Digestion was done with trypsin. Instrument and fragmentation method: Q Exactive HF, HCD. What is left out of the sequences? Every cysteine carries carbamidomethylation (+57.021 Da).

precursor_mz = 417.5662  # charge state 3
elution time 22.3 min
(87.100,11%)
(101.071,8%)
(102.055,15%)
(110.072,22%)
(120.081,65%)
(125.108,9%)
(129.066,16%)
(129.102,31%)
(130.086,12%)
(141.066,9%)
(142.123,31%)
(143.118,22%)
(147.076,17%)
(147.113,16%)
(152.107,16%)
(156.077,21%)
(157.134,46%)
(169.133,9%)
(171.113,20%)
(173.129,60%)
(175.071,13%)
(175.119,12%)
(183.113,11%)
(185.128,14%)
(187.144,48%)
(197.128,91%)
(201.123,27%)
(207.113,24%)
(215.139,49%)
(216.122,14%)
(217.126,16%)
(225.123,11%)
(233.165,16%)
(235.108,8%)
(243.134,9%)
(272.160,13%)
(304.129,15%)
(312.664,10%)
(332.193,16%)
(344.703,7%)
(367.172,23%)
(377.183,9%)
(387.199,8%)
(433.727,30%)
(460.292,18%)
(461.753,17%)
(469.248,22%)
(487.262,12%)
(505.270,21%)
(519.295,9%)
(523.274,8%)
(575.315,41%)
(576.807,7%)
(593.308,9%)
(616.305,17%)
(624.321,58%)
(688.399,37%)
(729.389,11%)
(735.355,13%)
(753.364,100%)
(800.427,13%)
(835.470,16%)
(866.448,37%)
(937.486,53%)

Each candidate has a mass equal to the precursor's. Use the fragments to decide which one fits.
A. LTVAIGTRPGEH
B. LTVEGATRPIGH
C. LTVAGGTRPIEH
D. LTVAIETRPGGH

D, i.e. LTVAIETRPGGH. Matched ions (b and y): 8 for A, 4 for B, 6 for C and 12 for D.

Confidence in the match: 99%
Marked peaks: 156.077 y1 | 367.172 y4 | 523.274 y5 | 624.321 y6 | 312.664 y6++ | 753.364 y7 | 377.183 y7++ | 866.448 y8 | 433.727 y8++ | 937.486 y9 | 469.248 y9++ | 215.139 b2 | 735.355 y7-H2O | 197.128 b2-H2O | 187.144 a2 | 143.118 int. VA-CO | 157.134 int. AI-CO | 171.113 int. VA | 173.129 int. TV-CO | 183.113 int. TV-H2O | 185.128 int. AI | 201.123 int. TV | 272.160 int. TVA | 387.199 int. ETR | 102.055 imm. E | 110.072 imm. H
Likely also present: ELSSFIDKGQK, 3+, precursor 417.89. Ions: 147.113 y1 | 243.134 b2 | 332.193 y3 | 575.315 y5 | 688.399 y6 | 835.470 y7